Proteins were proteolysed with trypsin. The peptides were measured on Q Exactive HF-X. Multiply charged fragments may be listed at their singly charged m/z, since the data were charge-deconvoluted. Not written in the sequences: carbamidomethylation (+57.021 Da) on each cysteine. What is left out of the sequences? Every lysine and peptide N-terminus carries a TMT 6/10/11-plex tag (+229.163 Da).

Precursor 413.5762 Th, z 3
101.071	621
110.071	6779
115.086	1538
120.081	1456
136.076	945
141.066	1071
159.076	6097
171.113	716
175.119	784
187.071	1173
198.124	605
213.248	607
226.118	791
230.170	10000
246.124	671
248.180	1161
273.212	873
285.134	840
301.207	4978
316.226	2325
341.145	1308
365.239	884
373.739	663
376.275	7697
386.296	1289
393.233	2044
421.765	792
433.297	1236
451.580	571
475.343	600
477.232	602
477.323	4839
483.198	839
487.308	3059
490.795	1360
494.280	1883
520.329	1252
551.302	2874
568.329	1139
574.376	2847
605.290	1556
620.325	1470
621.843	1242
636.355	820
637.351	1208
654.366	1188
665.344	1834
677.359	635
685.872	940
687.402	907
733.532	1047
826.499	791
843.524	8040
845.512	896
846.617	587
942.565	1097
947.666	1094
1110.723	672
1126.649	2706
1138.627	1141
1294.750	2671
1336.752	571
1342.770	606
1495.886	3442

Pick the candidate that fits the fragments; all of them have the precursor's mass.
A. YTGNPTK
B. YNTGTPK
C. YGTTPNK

YTGNPTK, choice A. Series b and y, matched ions: 7 for A, 4 for B and 3 for C.

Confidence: very strong, 98%
Annotation:
376.28,y1
477.32,y2
574.38,y3
393.23,b1
494.28,b2
551.30,b3
665.34,b4
365.24,a1
637.35,a4
136.08,immonium Y
230.17,cleaved tag